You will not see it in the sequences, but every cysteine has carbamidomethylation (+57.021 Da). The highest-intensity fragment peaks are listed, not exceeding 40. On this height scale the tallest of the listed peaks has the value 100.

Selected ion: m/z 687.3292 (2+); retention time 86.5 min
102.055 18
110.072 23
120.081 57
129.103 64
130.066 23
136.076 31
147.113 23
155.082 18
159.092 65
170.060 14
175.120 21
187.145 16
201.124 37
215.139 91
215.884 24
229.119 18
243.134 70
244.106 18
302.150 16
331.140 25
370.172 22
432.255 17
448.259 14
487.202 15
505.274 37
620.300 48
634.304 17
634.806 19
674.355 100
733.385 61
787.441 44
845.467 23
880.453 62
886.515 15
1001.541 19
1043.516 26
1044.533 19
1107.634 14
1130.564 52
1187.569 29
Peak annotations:
120.081  Imm-F
136.076  Imm-Y
159.092  Imm-W
175.120  y1
201.124  int(ID-CO)
229.119  int(ID)
244.106  b2
331.140  b3
505.274  y5
620.300  y6
733.385  y7
880.453  y8
1043.516  y9
1187.569  y11
Peptide matches:
* WGSYFIDSVSGR (99%)
Precursor error: +2.0 ppm | Matched intensity: 40% | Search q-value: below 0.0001 | Species: Mus musculus
Apparently also in the isolation window: LEEDVLPEMGIK, charge 2, m/z 686.86; its peaks: y1 147.113, b2 243.134, y4 448.259, b4 487.202, y6 674.355, y7 787.441, y9 1001.541

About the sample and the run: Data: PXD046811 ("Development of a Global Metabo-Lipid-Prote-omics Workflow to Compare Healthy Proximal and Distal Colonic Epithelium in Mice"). The sample was prepared from Mus musculus. Experimental condition: genotype: wild type; health: healthy. Digestion enzyme: trypsin. Spectra were recorded on Q Exactive HF-X using HCD fragmentation.